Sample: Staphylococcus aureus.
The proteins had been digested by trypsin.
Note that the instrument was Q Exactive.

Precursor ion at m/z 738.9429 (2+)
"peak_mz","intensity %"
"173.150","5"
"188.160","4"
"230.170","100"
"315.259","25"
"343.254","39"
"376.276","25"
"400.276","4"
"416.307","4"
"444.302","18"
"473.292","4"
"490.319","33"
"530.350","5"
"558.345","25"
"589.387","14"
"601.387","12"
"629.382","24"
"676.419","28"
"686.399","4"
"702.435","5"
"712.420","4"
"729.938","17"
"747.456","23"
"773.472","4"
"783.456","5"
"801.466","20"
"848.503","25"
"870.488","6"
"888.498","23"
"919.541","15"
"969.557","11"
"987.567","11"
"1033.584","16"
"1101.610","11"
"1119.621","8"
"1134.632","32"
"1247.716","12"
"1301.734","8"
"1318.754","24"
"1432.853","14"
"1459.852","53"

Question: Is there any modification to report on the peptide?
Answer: Yes; a TMT 6/10/11-plex tag on the N-terminus and a TMT 6/10/11-plex tag on K10.

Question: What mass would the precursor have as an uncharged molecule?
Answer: Applying (m/z − 1.00728) × 2 yields 1475.871 Da.

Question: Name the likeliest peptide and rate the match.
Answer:
1. [TMT6plex]-LTNATASVNK[TMT6plex] (99%)

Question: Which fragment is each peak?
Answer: 230.170 intact tag; 343.254 b1; 490.319 y2; 1134.632 y9; 676.419 y4; 376.276 y1; 315.259 a1; 848.503 y6; 558.345 b3; 629.382 b4; 747.456 y5; 888.498 b7; 801.466 b6; 444.302 b2; 729.938 precursor-H2O++; 1033.584 y8; 919.541 y7; 589.387 y3; 601.387 a4; 987.567 b8; 969.557 b8-H2O; 1101.610 b9; 870.488 b7-H2O; 530.350 a3; 783.456 b6-H2O; 473.292 y2-NH3; 416.307 a2; 773.472 a6; 712.420 b5-H2O

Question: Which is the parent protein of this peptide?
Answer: YhgE/Pip C-terminal domain protein (BN1321_430022, A0A0U1MUY4), residues 684 to 693 (shared; other genes: 15).

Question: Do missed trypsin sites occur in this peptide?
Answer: No, none.

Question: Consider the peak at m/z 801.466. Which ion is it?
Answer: The ion b6 accounts for m/z 801.466: the first 6 residues (LTNATA), charge 1+.

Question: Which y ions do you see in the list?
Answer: y1, y2, y3, y4, y5, y6, y7, y8 and y9.